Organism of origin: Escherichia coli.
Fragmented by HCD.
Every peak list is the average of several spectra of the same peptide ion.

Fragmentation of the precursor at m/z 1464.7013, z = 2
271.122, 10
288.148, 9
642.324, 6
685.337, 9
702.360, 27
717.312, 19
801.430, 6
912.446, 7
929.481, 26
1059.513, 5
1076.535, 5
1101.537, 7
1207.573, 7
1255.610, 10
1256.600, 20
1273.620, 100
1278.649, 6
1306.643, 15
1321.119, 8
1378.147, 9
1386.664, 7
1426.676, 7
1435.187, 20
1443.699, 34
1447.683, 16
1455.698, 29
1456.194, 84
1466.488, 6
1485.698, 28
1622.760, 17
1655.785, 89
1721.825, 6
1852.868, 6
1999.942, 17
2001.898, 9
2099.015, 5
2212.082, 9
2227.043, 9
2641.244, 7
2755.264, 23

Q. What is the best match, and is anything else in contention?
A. MRHYEIVFMVHPDQSEQVPGMIER 99%

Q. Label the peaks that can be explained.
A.
* 271.122 = b2-NH3
* 288.148 = b2
* 685.337 = y6-NH3
* 702.360 = y6
* 717.312 = b5
* 801.430 = y7
* 912.446 = b7-NH3
* 1059.513 = b8-NH3
* 1076.535 = b8
* 1207.573 = b9
* 1255.610 = y11-H2O
* 1273.620 = y11
* 1278.649 = a10
* 1306.643 = b10
* 1321.119 = y22 2+
* 1426.676 = b11-NH3
* 1443.699 = b11
* 1455.698 = prec-H2O 2+
* 1456.194 = prec-NH3 2+
* 1485.698 = y13
* 1622.760 = y14
* 1655.785 = b13
* 1721.825 = y15
* 1852.868 = y16
* 2099.015 = y18
* 2212.082 = y19
* 2227.043 = b18
* 2641.244 = y22

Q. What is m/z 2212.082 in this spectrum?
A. Assignment for m/z 2212.082: y19, i.e. the last 19 residues (IVFMVHPDQSEQVPGMIER), charge 1+.